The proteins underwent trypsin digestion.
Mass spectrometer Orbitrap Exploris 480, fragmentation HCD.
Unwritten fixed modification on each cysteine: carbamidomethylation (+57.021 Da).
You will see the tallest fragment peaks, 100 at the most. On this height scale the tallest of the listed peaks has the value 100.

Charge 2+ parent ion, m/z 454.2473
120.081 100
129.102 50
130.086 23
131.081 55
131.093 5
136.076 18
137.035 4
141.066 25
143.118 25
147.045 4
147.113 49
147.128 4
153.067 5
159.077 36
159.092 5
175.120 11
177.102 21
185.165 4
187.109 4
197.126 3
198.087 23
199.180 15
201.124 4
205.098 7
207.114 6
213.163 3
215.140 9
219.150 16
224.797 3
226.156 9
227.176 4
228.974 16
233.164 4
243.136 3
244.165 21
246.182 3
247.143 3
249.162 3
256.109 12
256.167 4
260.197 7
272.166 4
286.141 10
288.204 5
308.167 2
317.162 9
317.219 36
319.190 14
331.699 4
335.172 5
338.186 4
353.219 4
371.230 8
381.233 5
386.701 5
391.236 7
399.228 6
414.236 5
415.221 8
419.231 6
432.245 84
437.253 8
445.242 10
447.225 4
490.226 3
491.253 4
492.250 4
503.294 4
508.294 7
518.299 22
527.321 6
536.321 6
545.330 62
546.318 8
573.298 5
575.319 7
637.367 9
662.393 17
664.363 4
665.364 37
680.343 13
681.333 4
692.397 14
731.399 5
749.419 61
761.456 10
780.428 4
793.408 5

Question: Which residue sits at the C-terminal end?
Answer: The residue is lysine (K).

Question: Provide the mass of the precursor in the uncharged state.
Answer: 906.480 Da; that is (m/z − 1.00728) times 2.

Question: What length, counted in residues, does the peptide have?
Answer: 9 residues long.

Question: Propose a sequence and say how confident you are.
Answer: GTGFLDGLK - 99%

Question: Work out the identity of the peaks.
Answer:
120.081	immonium F
432.245	y4
545.330	y5
749.419	y7
131.081	a2
129.102	y1-H2O
147.113	y1
317.219	y3
159.077	b2
141.066	b2-H2O
198.087	b3-H2O
130.086	y1-NH3
177.102	int GF-CO
692.397	y6
286.141	int LDG
445.242	p-H2O(2+)
415.221	y4-NH3
205.098	int GF
260.197	y2
419.231	int TGFL
527.321	y5-H2O
414.236	y4-H2O
338.186	y6-NH3(2+)

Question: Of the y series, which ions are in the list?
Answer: y1, y2, y3, y4, y5, y6 and y7.

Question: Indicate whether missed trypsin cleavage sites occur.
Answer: None.